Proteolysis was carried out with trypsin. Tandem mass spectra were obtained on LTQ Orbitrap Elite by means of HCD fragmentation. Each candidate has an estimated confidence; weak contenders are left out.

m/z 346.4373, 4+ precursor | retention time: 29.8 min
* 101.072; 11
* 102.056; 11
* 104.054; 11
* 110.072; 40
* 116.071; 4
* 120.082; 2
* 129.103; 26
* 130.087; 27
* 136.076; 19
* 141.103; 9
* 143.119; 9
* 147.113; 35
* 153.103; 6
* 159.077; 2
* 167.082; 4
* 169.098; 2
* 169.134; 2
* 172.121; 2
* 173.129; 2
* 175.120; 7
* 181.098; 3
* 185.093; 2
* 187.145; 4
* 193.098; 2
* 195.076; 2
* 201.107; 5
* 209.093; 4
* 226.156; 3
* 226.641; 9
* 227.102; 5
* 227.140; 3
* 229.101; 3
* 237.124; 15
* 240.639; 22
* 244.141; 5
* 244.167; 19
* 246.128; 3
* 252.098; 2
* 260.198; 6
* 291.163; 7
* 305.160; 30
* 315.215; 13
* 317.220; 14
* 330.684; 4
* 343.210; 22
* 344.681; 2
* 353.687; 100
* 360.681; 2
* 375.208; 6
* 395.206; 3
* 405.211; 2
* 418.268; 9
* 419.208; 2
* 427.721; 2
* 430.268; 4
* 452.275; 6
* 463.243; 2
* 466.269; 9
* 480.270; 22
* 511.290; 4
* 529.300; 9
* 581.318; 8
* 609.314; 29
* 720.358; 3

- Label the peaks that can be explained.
  y1 +K 147.11 | y2 +L 260.20 | y3 +G 317.22 | y4 +T 418.27 | b2 +RS 244.14 | b3 +V 343.21 | b4 +H 480.27 | b4++ 240.64 | b5 +E 609.31 | b5++ 305.16 | b6++ +P 353.69 | b7++ +M 419.21 | y1-H2O 129.10 | y1-NH3 130.09 | y5-NH3 529.30 | b4-NH3 463.24 | b6-H2O++ 344.68 | a3 315.22 | a4 452.28 | a5 581.32 | TG internal 159.08 | PM-CO internal 201.11 | EP-H2O internal 209.09 | EP internal 227.10 | PM internal 229.10 | immonium Q 101.07 | immonium E 102.06 | immonium M 104.05 | immonium H 110.07

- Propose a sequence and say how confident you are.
  RSVHEPMQTGLK - confident, 99%

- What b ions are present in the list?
  b2, b3, b4, b5, b6 and b7.